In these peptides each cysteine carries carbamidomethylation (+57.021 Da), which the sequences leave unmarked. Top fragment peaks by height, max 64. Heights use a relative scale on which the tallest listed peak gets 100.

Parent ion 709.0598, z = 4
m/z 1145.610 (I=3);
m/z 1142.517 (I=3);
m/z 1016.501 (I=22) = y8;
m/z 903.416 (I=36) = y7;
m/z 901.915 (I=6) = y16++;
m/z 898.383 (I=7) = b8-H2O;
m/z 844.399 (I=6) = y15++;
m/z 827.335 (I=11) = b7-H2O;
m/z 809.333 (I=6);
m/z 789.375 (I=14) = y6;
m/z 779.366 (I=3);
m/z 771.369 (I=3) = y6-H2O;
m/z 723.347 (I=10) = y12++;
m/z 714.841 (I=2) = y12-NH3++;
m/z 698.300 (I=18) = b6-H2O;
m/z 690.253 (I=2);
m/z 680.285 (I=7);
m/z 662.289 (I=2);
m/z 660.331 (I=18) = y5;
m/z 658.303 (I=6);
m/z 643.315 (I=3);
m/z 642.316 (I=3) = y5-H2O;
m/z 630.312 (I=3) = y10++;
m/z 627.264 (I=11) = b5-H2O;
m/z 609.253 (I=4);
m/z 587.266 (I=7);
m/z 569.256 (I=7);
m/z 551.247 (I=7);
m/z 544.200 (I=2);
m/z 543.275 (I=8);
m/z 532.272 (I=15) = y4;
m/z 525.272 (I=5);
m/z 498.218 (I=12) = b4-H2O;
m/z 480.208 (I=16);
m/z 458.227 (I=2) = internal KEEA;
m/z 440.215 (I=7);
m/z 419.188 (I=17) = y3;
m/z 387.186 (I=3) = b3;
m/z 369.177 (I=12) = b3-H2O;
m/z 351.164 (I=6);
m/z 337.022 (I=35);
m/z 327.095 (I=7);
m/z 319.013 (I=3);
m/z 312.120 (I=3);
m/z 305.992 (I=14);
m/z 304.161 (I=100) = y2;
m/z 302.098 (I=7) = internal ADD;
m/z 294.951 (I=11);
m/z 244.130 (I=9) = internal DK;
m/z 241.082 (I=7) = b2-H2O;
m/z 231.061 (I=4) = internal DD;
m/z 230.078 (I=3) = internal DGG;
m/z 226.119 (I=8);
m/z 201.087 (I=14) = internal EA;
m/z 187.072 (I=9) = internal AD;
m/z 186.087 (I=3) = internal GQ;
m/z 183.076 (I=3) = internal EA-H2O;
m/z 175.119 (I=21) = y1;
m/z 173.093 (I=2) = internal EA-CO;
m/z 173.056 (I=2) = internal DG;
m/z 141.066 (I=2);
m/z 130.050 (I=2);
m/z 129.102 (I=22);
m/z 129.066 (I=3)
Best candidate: EEKEEAEADDGGQGEDKINEQIDER
Reliability: confident
Mods: none; Elemental formula: C112H177N33O53; Bond coverage: 13 of 24; Protein match: Midasin (MDN1, Q9NU22); Protein positions: 4832-4856; Precursor neutral mass: 2832.210 Da; Order taken from the database: E1-K3, E4-D9, G11-Q13, G14-E15, D16-K17

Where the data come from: Taxonomy: Homo sapiens. The sample was digested using trypsin. Ion dissociation was performed by HCD.